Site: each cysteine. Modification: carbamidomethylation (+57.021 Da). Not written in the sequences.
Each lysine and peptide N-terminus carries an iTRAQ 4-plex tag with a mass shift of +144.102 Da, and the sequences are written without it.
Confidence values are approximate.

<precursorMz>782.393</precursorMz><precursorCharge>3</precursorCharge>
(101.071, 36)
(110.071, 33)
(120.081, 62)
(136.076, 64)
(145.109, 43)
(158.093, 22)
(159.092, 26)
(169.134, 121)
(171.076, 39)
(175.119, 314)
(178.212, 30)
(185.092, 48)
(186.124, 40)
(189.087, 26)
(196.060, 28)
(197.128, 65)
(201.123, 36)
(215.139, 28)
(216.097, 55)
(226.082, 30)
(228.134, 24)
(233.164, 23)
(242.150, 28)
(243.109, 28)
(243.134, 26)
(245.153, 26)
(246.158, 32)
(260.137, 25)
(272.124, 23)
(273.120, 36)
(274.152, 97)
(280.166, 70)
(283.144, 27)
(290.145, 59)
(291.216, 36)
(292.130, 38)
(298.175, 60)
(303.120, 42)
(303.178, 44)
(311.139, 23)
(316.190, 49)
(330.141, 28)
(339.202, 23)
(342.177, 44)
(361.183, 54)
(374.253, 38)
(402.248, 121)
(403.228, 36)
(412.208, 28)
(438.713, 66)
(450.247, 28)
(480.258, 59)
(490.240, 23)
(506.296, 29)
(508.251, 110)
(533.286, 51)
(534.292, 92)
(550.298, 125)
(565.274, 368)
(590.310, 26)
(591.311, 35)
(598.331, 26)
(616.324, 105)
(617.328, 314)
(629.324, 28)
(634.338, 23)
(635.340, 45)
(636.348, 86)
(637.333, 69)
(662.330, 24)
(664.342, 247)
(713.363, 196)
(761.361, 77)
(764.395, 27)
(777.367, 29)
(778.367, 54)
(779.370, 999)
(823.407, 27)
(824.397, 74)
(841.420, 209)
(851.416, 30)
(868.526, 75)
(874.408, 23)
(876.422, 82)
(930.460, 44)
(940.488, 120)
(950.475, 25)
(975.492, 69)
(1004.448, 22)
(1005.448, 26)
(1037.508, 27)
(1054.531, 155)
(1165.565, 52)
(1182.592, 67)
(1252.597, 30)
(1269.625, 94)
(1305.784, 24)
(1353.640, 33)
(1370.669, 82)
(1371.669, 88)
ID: ESFGVDPVTSQNVQYFLDR (99%)
Calculated monoisotopic mass: 2344.1457 Da
Explained intensity: 71%
Bond coverage: 18 of 18
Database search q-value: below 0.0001
Species: Mus musculus
Precursor neutral mass: 2344.157 Da
Peak identities:
ion	m/z
y1	175.119
y2	290.145
y3	403.228
y4	550.298
y5	713.363
y6	841.420
y7	940.488
y8	1054.531
y9	1182.592
y10	1269.625
y11	1370.669
y17+++	662.330
b1	274.152
b2	361.183
b3	508.251
b4	565.274
b5	664.342
b6	779.370
b7	876.422
b8	975.492
y1-NH3	158.093
y2-NH3	273.120
y6-H2O	823.407
y6-NH3	824.397
y6-H2O++	412.208
y8-NH3	1037.508
y9-NH3	1165.565
y10-NH3	1252.597
y11-NH3	1353.640
b3-H2O	490.240
b6-H2O	761.361
a1	246.158
a3	480.258
a5	636.348
int PV-CO	169.134
int TS-H2O	171.076
int TS	189.087
int PV	197.128
int VT	201.123
int SQ	216.097
int VQ	228.134
int QN	243.109
int GVD	272.124
int PVT-H2O	280.166
int YF-CO	283.144
int QY	292.130
int PVT	298.175
int YF	311.139
int SQN	330.141
int QNV	342.177
imm(Q)	101.071
imm(F)	120.081
imm(Y)	136.076
whole tag	145.109
y11 13C	1371.669

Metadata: Taxon: Mus musculus. Proteins were proteolysed with trypsin. Data were collected on Q Exactive.